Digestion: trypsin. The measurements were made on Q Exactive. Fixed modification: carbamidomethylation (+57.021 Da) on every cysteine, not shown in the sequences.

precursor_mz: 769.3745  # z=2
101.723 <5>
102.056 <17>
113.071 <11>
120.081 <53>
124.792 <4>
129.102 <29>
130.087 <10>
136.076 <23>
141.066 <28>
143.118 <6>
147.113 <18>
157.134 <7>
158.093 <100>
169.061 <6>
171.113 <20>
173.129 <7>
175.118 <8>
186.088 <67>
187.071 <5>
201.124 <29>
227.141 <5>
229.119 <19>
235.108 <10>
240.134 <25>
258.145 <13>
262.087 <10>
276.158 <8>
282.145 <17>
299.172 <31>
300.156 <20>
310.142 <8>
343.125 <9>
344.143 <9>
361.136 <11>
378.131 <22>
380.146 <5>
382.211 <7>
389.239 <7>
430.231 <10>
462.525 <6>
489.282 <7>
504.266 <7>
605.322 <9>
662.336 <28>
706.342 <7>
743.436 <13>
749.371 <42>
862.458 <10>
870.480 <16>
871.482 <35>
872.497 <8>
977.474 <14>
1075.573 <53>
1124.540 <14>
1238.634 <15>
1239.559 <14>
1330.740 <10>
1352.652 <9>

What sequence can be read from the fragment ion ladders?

The precursor at m/z 769.3745 with charge 2+ has a neutral mass of 1536.734 Da.

y ladder from the C-terminus, baseline water + proton = 19.018:
y1 147.113: +128.095 = K
y2 276.158: +129.045 = E
y3 389.239: +113.081 = L/I
y4 504.266: +115.027 = D
y5 605.322: +101.056 = T
y6 662.336: +57.014 = G
y7 749.371: +87.035 = S
y8 862.458: +113.087 = L/I
y9 977.474: +115.016 = D
y10 1124.540: +147.066 = F
y11 1239.559: +115.019 = D
y12 1352.652: +113.093 = L/I
Delta (MH+ - last y): 185.09 = a gap that could be A + N, or G + Q

Series: b; read from: N-terminus; start: a proton (1.007):
b2 186.088: +185.081 = a gap that could be A + N, or G + Q
b3 299.172: +113.084 = L/I

These steps get as far as <185.081>LDFDLSGTDLEK, leaving the gaps open. I and L are not distinguished.

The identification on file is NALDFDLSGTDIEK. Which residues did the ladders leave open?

185.081 = NA (calculated 185.080)
Its calculated mass is 1536.731 Da, and the precursor gives 1536.734.

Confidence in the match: 0.99
Labelled peaks: {"Imm-E": 102.056, "Imm-F": 120.081, "y1-H2O": 129.102, "y1-NH3": 130.087, "y1": 147.113, "a2": 158.093, "b2-NH3": 169.061, "LS-CO internal": 173.129, "b2": 186.088, "LS internal": 201.124, "LD internal": 229.119, "y2-H2O": 258.145, "y2": 276.158, "b3-NH3": 282.145, "b3": 299.172, "ALD internal": 300.156, "SGTD internal": 361.136, "DFD internal": 378.131, "y3": 389.239, "y4": 504.266, "y5": 605.322, "y6": 662.336, "y7": 749.371, "y8": 862.458, "y9": 977.474, "y10": 1124.540, "y11": 1239.559, "y12": 1352.652}